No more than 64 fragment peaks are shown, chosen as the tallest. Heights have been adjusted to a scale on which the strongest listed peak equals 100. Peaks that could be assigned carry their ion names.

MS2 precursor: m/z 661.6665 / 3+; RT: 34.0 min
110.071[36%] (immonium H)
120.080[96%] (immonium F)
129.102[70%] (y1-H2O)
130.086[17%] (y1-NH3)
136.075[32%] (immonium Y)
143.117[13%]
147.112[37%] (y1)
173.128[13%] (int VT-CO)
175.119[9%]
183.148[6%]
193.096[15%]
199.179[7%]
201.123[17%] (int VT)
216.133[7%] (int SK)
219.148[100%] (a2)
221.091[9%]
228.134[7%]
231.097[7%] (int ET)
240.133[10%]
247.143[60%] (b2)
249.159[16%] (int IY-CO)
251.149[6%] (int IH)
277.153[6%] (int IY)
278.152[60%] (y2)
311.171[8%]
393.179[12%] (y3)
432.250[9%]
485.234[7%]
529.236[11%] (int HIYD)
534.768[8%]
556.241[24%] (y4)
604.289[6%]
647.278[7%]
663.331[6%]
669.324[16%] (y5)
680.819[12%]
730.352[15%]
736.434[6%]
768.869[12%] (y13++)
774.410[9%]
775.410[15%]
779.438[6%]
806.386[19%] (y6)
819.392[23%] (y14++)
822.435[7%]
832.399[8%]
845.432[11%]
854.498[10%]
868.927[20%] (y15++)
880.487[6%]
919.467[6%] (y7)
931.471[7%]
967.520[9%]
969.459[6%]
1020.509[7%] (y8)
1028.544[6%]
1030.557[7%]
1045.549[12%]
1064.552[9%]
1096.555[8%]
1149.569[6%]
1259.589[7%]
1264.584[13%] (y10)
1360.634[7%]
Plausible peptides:
1. FVVTGSKDETIHIYDMK 0.99
Elemental formula: C89H139N21O28S
Calculated mass: 1981.9819 Da
Mass error: -2.1 ppm
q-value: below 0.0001
Protein match: p21-activated protein kinase-interacting protein 1 (PAK1IP1, Q9NWT1)
Protein's organism: Homo sapiens
Observed mass: 1981.978 Da
Probable second peptide in the scan: LNESTTFVLGSR, charge 2, m/z 662.35; its peaks: y1 175.119, b2 228.134, y7 779.438, y8 880.487, y9 967.520, y10 1096.555, b11 1149.569

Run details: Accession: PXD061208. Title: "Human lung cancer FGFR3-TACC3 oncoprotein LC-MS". The sample was sourced from Homo sapiens. Conditions of this sample: strain: A549; material: cell lysate immunoprecipitate; genotype: FGFR3 overexpression; extract: anti-FLAG immunoprecipitation. Protease for the digest: trypsin. Mass spectrometer Orbitrap Exploris 480, fragmentation HCD.